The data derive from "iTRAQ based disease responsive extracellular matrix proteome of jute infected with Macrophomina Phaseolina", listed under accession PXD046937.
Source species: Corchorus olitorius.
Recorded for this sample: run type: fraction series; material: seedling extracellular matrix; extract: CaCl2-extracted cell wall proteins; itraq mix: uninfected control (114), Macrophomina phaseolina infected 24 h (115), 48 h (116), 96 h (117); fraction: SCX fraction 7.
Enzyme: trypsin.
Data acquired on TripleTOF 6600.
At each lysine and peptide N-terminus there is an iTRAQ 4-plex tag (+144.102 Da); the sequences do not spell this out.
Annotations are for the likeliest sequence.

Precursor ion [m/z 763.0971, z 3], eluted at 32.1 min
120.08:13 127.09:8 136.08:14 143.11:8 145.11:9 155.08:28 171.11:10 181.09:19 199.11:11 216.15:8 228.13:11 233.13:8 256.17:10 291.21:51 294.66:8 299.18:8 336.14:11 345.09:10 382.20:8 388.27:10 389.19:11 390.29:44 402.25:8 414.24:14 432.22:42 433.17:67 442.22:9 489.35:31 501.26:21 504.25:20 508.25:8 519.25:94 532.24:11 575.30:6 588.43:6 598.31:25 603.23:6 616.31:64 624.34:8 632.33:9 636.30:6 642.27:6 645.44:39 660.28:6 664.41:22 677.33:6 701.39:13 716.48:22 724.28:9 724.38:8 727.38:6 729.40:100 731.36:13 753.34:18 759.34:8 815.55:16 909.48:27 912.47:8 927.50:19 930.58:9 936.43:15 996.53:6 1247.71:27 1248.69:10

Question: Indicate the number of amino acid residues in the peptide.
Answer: 20 amino acid residues.

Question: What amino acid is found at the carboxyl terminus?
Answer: Lysine, K.

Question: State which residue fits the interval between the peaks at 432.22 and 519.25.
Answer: The interval measures 87.03 and matches serine (S), residue mass 87.03.

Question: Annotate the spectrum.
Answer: int PG-CO 127.09, cleaved tag 145.11, int PG 155.08, int PT-H2O 181.09, int PT 199.11, b1 216.15, int VAG 228.13, int GVV 256.17, y1 291.21, b2-H2O 299.18, y2 390.29, b3 432.22, int PGYD 433.17, y3 489.35, b4 519.25, int PGYDV 532.24, y4 588.43, b5-H2O 598.31, b5 616.31, y5 645.44, a6 701.39, y6 716.48, b6 729.40, y7 815.55, b8-H2O 909.48, b8 927.50, y8 930.58, y11 1247.71

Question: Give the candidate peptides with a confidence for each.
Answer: ATDSPLPTIPGYDVAGVVVK (confidence 99%)